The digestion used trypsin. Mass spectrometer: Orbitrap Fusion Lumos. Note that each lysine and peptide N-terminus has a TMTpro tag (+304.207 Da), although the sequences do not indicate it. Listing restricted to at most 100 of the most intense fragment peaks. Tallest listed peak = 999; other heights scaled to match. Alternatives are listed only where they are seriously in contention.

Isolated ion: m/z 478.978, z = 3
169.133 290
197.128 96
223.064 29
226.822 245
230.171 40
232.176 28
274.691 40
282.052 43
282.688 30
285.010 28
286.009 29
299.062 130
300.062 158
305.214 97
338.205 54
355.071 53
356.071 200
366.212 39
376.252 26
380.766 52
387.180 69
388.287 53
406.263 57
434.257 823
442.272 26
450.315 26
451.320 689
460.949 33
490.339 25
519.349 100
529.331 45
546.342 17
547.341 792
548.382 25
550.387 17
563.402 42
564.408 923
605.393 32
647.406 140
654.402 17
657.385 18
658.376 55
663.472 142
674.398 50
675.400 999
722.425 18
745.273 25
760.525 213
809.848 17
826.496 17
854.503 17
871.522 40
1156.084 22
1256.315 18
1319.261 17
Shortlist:
  ELQPVLK [98%]
Molecular formula: C54[13C]14H117N11[15N]4O17; Bond coverage: 6 of 6; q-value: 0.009; Precursor neutral mass: 1433.912 Da; Order not shown by the fragments: none
Matched peaks: int. PV-CO at 169.13 | int. PV at 197.13 | cleaved tag at 305.21 | y(4)++ at 380.77 | a(1) at 406.26 | b(1) at 434.26 | y(1) at 451.32 | a(2) at 519.35 | b(2)-H2O at 529.33 | b(2) at 547.34 | y(2) at 564.41 | a(3) at 647.41 | b(3)-H2O at 657.39 | b(3)-NH3 at 658.38 | y(3) at 663.47 | b(3) at 675.40 | y(4) at 760.53 | b(5) at 871.52